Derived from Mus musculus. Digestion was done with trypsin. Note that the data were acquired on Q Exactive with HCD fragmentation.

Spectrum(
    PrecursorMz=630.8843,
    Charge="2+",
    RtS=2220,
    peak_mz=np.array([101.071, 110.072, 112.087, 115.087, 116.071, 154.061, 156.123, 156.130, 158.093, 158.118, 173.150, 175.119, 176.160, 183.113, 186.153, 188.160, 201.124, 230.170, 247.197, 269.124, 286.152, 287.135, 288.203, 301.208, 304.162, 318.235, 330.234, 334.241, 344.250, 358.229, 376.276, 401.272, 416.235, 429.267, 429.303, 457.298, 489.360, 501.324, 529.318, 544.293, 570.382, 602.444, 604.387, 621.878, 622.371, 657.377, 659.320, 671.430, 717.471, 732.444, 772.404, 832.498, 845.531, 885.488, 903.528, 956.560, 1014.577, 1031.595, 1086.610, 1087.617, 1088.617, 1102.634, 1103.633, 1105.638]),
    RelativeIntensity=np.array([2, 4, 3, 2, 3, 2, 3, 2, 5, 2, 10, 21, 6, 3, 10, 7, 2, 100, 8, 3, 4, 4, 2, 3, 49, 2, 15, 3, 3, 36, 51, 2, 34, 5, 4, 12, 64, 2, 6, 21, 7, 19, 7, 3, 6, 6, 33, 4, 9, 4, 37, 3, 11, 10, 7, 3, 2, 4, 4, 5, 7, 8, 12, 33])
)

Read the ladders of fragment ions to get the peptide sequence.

In neutral form, the 2+ precursor at m/z 630.8843 has a mass of 1259.754 Da.

y ladder (C-terminus first), start = water + proton (19.018):
y1 376.276: +357.258 = K(+229.16)
y2 489.360: +113.084 = L/I
y3 602.444: +113.084 = L/I
y4 717.471: +115.027 = D
y5 832.498: +115.027 = D
y6 903.528: +71.030 = A
The gap from the last y ion to the whole peptide (MH+) is 357.23, which corresponds to Q with the terminal +229.16

The b series is read from the N-terminus and starts from a proton (1.007):
b1 358.229: +357.222 = Q with the terminal +229.16
b2 429.267: +71.038 = A
b3 544.293: +115.026 = D
b4 659.320: +115.027 = D
b5 772.404: +113.084 = L/I
b6 885.488: +113.084 = L/I
MH+ minus water minus the last b ion: 357.26 = K(+229.16)

It matches [+229.1629]-QADDLLK[+229.1629], which is 1259.749 Da by calculation. The steps do not tell L from I, so the letters chosen there are not shown by the ladders.

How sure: 0.99
Matched peaks: 101.071 immonium Q | 230.170 intact tag | 330.234 a1 | 358.229 b1 | 376.276 y1 | 401.272 a2 | 429.267 b2 | 489.360 y2 | 544.293 b3 | 602.444 y3 | 621.878 p-H2O++ | 622.371 p-NH3++ | 659.320 b4 | 717.471 y4 | 772.404 b5 | 832.498 y5 | 885.488 b6 | 903.528 y6